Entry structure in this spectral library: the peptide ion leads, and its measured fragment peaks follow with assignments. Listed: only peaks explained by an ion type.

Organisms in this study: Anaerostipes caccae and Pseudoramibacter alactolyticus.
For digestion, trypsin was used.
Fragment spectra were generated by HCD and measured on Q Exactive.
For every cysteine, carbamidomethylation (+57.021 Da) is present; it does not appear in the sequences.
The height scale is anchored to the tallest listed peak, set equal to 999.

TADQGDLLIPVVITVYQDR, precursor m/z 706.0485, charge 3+
1189.660   885 <y10+>,
1092.612   159 <y9+>,
993.536   669 <y8+>,
927.480   291 <b9+>,
909.473   193 <b9-H2O+>,
894.467   680 <y7+>,
814.397   335 <b8+>,
796.388   285 <b8-H2O+>,
781.385   999 <y6+>,
701.308   251 <b7+>,
683.302   178 <b7-H2O+>,
680.336   470 <y5+>,
588.228   95 <b6+>,
581.267   608 <y4+>,
418.206   112 <y3+>,
409.285   71 <int. IPVV>,
399.226   73 <int. GDLL>,
301.114   74 <int. DQG>,
296.197   419 <int. PVV>,
244.093   121 <int. DQ>,
229.116   68 <int. DL>,
215.140   117 <int. IT>,
199.144   52 <int. VV>,
197.129   542 <int. PV>,
175.119   227 <y1+>,
169.134   357 <int. PV-CO>
Match confidence: 0.99

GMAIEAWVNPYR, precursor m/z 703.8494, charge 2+
1147.590   217 <y9+>,
1034.507   999 <y8+>,
1017.484   63 <y8-NH3+>,
905.463   680 <y7+>,
834.429   565 <y6+>,
648.347   407 <y5+>,
549.280   338 <y4+>,
532.251   95 <y4-NH3+>,
435.237   250 <y3+>,
418.206   101 <y3-NH3+>,
373.191   52 <b4+>,
345.194   88 <a4+>,
314.172   101 <int. AIE>,
260.106   781 <b3+>,
243.134   160 <int. IE>,
215.139   103 <int. IE-CO>,
189.069   587 <b2+>,
185.129   122 <int. AI>,
175.119   162 <y1+>,
161.074   191 <a2+>,
159.091   65 <imm. W>,
157.134   341 <int. AI-CO>,
136.076   286 <imm. Y>,
104.054   49 <imm. M>,
102.055   177 <imm. E>
Match confidence: 0.99

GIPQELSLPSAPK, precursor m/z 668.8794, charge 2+
1166.642   123 <y11+>,
1069.591   165 <y10+>,
1052.566   89 <y10-NH3+>,
941.531   720 <y9+>,
812.489   327 <y8+>,
699.403   351 <y7+>,
640.362   30 <y12++>,
612.372   120 <y6+>,
583.825   999 <y11++>,
575.312   292 <y11-NH3++>,
555.274   47 <int. PQELS>,
535.294   52 <y10++>,
526.293   198 <y10-H2O++>,
525.263   23 <b5+>,
499.288   587 <y5+>,
481.274   20 <y5-H2O+>,
468.245   163 <int. IPQE>,
402.234   33 <y4+>,
371.191   53 <int. QEL>,
355.161   468 <int. PQE>,
315.203   86 <y3+>,
258.108   61 <int. QE>,
256.129   24 <int. PSA>,
244.166   546 <y2+>,
243.134   21 <int. EL>,
240.097   16 <int. QE-H2O>,
238.118   49 <int. PSA-H2O>,
230.115   17 <int. QE-CO>,
226.153   117 <y2-H2O+>,
226.119   677 <int. PQ>,
215.139   23 <int. EL-CO>,
211.145   17 <int. IP>,
201.125   35 <int. LS>,
198.124   202 <int. PQ-CO>,
183.149   15 <int. IP-CO>,
173.128   16 <int. LS-CO>,
171.113   75 <b2+>,
147.113   94 <y1+>,
143.118   294 <a2+>,
130.087   46 <y1-NH3+>,
129.103   159 <y1-H2O+>,
102.055   43 <imm. E>,
101.108   20 <imm. K>,
101.071   52 <imm. Q>
Match confidence: 0.99

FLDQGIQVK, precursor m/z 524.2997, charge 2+
900.524   72 <y8+>,
787.432   427 <y7+>,
770.403   25 <y7-NH3+>,
672.402   90 <y6+>,
655.376   81 <y6-NH3+>,
544.346   123 <y5+>,
487.323   37 <y4+>,
414.197   62 <int. LDQG>,
376.187   36 <b3+>,
374.242   90 <y3+>,
357.212   55 <y3-NH3+>,
356.228   34 <y3-H2O+>,
301.114   84 <int. DQG>,
299.171   51 <int. QGI>,
261.159   95 <b2+>,
246.181   57 <y2+>,
244.092   55 <int. DQ>,
242.150   30 <int. IQ>,
233.165   609 <a2+>,
171.113   33 <int. GI>,
147.113   87 <y1+>,
143.118   42 <int. GI-CO>,
130.087   93 <y1-NH3+>,
129.103   117 <y1-H2O+>,
120.081   999 <imm. F>,
101.071   49 <imm. Q>,
86.097   626 <imm. L/I>,
84.081   83 <imm. K-NH3>,
84.045   63 <imm. Q-NH3>
Match confidence: 0.90